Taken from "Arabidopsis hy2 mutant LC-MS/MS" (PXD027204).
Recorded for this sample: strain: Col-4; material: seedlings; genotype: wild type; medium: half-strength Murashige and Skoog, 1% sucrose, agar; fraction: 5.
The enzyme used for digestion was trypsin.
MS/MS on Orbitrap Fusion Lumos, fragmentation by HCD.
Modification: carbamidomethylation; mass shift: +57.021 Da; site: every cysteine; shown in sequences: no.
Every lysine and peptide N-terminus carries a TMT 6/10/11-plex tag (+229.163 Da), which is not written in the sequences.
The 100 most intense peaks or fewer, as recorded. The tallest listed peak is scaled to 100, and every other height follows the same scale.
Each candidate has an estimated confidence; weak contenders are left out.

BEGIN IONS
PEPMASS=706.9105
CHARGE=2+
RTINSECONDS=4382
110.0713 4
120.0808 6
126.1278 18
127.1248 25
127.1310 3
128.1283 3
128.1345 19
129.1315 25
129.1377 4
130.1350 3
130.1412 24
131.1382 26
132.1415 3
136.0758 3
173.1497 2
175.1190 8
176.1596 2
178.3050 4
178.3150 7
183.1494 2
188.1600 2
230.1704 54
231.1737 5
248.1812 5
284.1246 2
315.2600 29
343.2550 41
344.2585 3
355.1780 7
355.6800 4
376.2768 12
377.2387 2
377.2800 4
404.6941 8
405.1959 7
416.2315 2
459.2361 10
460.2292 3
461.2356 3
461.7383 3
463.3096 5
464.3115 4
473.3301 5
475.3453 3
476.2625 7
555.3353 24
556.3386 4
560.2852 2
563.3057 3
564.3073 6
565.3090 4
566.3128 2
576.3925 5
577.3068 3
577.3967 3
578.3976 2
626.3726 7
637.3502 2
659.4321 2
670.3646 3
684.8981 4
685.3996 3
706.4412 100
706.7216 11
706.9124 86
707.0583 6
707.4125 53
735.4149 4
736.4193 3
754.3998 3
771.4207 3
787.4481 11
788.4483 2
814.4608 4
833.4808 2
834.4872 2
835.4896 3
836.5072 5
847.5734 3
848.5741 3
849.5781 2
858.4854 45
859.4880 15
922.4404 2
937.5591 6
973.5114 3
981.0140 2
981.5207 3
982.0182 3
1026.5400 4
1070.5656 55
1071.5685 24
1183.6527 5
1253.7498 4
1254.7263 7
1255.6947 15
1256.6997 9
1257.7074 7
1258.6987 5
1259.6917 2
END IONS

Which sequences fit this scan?
LPDAPITPGFR
Certainty: confident, 99%

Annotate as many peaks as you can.
120.0808: immonium F | 126.1278: tag reporter | 127.1248: tag reporter | 127.1310: tag reporter | 128.1283: tag reporter | 128.1345: tag reporter | 129.1315: tag reporter | 129.1377: tag reporter | 130.1350: tag reporter | 130.1412: tag reporter | 131.1382: tag reporter | 132.1415: tag reporter isotope | 175.1190: y1 | 230.1704: intact tag | 231.1737: intact tag isotope | 284.1246: PDA internal | 315.2600: a1 | 343.2550: b1 | 344.2585: b1 isotope | 459.2361: y4-17 | 476.2625: y4 | 555.3353: b3 | 556.3386: b3 isotope | 560.2852: y5-17 | 577.3068: y5 | 626.3726: b4 | 706.9124: precursor^2 | 707.4125: precursor^2 isotope | 787.4481: y7 | 788.4483: y7 isotope | 836.5072: b6 | 858.4854: y8 | 859.4880: y8 isotope | 937.5591: b7 | 973.5114: y9 | 1070.5656: y10 | 1071.5685: y10 isotope

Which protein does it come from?
Putative glycylpeptide N-tetradecanoyltransferase 2 (NMT2, Q94L32), residues 262 to 272; the same sequence is also encoded elsewhere (other genes: 4).